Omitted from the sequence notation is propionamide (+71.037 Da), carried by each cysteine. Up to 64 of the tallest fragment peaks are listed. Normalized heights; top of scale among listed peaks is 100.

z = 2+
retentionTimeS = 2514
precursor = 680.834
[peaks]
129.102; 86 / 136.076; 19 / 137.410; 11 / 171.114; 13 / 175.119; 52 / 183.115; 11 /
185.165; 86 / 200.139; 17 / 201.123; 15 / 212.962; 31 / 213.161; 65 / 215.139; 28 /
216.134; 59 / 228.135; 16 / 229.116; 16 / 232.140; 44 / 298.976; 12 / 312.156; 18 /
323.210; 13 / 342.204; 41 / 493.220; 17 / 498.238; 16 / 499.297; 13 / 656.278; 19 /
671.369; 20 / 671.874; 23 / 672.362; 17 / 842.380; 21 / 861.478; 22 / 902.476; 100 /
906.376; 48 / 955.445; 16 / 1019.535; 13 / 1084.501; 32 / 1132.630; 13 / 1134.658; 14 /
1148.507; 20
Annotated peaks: 175.119 (y1 +R) | 232.140 (y2 +G) | 493.220 (y4 +NM(ox)) | 656.278 (y5 +Y) | 906.376 (y7 +SY) | 1148.507 (y9 +EI) | 213.161 (b2 +IV) | 342.204 (b3 +E) | 842.380 (y7-CH4SO) | 1084.501 (y9-CH4SO) | 185.165 (a2) | 136.076 (immonium Y)
Proposed peptide: IVEISYYNM(ox)GR, almost certain
Chemical formula: C60H93N15O19S; Monoisotopic mass: 1359.6493 Da; Cleavages seen: 7 of 10; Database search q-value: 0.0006; Protein: Brefeldin A-inhibited guanine nucleotide-exchange protein 1 (ARFGEF1, O46382); Species: Bos taurus; Precursor neutral mass: 1359.653 Da

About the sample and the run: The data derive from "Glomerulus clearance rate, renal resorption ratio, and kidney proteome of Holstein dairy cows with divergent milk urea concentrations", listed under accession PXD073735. Sampled organism(s): Bos taurus. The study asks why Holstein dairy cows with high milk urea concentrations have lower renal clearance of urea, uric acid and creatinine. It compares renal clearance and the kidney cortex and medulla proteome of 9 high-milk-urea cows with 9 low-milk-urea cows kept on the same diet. Sample conditions: strain: German Holstein; material: kidney cortex and medulla; medium: total mixed ration, 15% crude protein. Digest: trypsin. Run on Q Exactive HF.